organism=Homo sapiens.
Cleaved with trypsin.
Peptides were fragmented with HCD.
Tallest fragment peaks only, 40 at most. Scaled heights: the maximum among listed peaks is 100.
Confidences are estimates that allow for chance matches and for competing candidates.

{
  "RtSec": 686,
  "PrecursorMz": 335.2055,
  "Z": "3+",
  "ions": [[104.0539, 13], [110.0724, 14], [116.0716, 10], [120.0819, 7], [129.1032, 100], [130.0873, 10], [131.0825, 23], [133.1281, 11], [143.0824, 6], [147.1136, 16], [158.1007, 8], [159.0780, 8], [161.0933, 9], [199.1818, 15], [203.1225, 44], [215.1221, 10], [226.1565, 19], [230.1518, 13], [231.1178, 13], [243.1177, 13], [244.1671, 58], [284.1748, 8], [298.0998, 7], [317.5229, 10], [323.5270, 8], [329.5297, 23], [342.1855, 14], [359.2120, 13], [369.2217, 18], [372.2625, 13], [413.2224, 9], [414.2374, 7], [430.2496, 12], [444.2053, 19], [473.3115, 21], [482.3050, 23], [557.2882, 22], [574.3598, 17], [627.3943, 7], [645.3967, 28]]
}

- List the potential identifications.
  1) KMVATTKPK, 99%

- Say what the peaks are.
  M immonium = 104.0539, y1-H2O = 129.1032, y1-NH3 = 130.0873, y1 = 147.1136, y2-H2O = 226.1565, b2-NH3 = 243.1177, y2 = 244.1671, prec-NH3^3 = 329.5297, b3-NH3 = 342.1855, b3 = 359.2120, y3 = 372.2625, b4-NH3 = 413.2224, b4 = 430.2496, y4 = 473.3115, y5 = 574.3598, y6 = 645.3967

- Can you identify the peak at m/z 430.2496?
  The peak at m/z 430.2496 comes from b4, that is, the first 4 residues (KMVA), charge 1+.

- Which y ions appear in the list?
  y1, y2, y3, y4, y5 and y6.

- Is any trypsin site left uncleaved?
  Yes; the enzyme missed 1, after K1.

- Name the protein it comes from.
  Nucleolar and coiled-body phosphoprotein 1 (NOLC1, Q14978), residues 440 to 448.